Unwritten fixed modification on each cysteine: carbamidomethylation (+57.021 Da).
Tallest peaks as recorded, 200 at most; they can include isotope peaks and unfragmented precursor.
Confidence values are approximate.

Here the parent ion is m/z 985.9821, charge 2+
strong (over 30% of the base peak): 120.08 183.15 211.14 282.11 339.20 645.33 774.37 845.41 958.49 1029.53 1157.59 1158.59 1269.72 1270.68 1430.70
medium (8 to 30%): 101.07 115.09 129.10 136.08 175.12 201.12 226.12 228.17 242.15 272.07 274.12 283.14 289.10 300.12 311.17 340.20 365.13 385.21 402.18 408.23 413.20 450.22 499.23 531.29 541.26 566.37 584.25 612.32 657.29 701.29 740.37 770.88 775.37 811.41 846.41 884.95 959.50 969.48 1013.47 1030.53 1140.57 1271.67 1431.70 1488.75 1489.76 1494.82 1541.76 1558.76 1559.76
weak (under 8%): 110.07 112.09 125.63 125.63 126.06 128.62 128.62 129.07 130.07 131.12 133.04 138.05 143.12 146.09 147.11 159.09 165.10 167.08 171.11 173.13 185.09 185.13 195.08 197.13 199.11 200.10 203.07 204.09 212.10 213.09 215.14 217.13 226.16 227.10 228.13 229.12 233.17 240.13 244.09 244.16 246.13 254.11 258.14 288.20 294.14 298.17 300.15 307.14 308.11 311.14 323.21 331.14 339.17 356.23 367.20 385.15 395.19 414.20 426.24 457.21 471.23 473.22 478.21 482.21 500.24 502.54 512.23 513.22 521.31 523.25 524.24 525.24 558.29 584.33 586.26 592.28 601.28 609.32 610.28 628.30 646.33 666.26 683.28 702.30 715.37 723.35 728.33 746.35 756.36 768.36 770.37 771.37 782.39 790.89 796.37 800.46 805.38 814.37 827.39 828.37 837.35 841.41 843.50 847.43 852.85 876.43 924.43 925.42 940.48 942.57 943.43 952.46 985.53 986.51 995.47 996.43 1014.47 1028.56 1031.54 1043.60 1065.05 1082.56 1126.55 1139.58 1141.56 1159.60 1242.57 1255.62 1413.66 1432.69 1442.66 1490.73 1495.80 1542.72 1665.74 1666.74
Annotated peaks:
immonium Q: 101.07
immonium R-17: 112.09
immonium C(cam): 133.04
int(SP-18): 167.08
y2-18: 171.11
int(PI-28): 183.15
int(SP): 185.09
int(AI): 185.13
int(QA): 200.10
b2: 203.07
int(PI): 211.14
int(IQ): 242.15
int(EN): 244.09
int(CI-28): 246.13
int(CI): 274.12
b3-18: 282.11
int(QC): 289.10
int(SPI): 298.17
b3: 300.12
int(PIQ): 339.20
int(PIQ)+i: 340.20
a4: 385.21
b4-18: 395.19
int(IQC): 402.18
b4: 413.20
b4+i: 414.20
int(NRAD): 457.21
y9-17^2: 471.23
int(CIQA): 473.22
int(PIQC): 499.23
int(PIQC)+i: 500.24
b5-18: 523.25
b5-17: 524.24
y5: 531.29
b5: 541.26
int(PIQCI): 612.32
y6-17: 628.30
y6: 645.33
y6+i: 646.33
b6-18: 683.28
b6: 701.29
int(PIQCIQ): 740.37
y7-18: 756.36
y14-18^2: 770.88
y14-18^2+i: 771.37
y7: 774.37
y7+i: 775.37
b7-18: 796.37
b7: 814.37
y8-18: 827.39
y8: 845.41
y8+i: 846.41
y16-17^2: 876.43
y16^2: 884.95
b8-18: 924.43
y9-18: 940.48
y9: 958.49
y9+i: 959.50
b9-18: 995.47
b9-17: 996.43
b9: 1013.47
b9+i: 1014.47
y10: 1029.53
y10+i: 1030.53
y10+2i: 1031.54
b10: 1126.55
y11-18: 1139.58
y11-17: 1140.57
y11-17+i: 1141.56
y11: 1157.59
y11+i: 1158.59
y11+2i: 1159.60
y12: 1270.68
y13-17: 1413.66
y13: 1430.70
y13+i: 1431.70
y14: 1558.76
y14+i: 1559.76
Peptide candidates:
1. DSPIQCIQAIAENRADAV | confident
Mods: only the fixed ones; Molecular formula: C81H135N25O30S; Theoretical neutral mass: 1969.9527 Da; Protein's organism: Homo sapiens; Peptide ends: one end was not made by the enzyme; Order not fixed by the main ion series: D1-S2, R14-V18

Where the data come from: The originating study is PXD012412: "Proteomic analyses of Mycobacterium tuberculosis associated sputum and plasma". The study covers Mycobacterium tuberculosis and Homo sapiens. Sample details: extract: FASP tryptic digest. Proteins were digested with trypsin. Instrument: Q Exactive; fragmentation: HCD.